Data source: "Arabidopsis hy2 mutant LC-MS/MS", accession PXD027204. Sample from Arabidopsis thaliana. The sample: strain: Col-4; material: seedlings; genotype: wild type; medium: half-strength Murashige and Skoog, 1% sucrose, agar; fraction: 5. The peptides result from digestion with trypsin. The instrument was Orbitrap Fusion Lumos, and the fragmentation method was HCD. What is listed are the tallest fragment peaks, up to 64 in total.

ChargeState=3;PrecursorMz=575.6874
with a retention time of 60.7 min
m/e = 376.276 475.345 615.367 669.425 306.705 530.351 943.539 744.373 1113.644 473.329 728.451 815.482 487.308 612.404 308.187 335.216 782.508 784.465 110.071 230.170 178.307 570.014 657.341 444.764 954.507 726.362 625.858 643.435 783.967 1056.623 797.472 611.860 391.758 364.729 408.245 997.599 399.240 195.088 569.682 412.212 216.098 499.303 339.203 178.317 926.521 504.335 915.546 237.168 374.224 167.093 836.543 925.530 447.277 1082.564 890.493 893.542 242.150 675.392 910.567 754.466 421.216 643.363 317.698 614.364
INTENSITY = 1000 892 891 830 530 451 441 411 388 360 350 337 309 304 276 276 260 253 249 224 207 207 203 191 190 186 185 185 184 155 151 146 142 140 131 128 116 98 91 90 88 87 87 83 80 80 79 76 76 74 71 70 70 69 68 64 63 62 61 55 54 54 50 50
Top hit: (+229.16)-SGIQISQLGHVK(+229.16) (confident)
Mods: a TMT 6/10/11-plex tag on the N-terminus and a TMT 6/10/11-plex tag on K12 | Chemical formula: C71[13C]8H135N19[15N]2O21 | Theoretical neutral mass: 1724.0350 Da | Mass error: +3.1 ppm | Share of listed intensity explained: 67% | Cleavages seen: 10 of 11 | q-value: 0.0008 | Neutral mass: 1724.040 Da | Termini: one end was not made by the enzyme
Marked peaks: 376.276: y1; 475.345: y2; 615.367: b4; 669.425: y4; 306.705: y3(2+); 943.539: b7; 1113.644: b9; 728.451: b5; 815.482: b6; 487.308: b3; 612.404: y3; 335.216: y4(2+); 782.508: y5; 110.071: imm H; 230.170: whole tag; 570.014: prec-17(3+); 625.858: b10(2+); 1056.623: b8; 797.472: b6-18; 391.758: y5(2+); 997.599: y7; 195.088: int(GH); 569.682: prec-18(3+); 216.098: int(SQ); 499.303: y7(2+); 926.521: b7-17; 915.546: a7; 374.224: b2; 167.093: int(GH-28); 925.530: b7-18; 447.277: y6-17(2+); 893.542: y6-17; 242.150: int(IQ); 675.392: b11(2+); 910.567: y6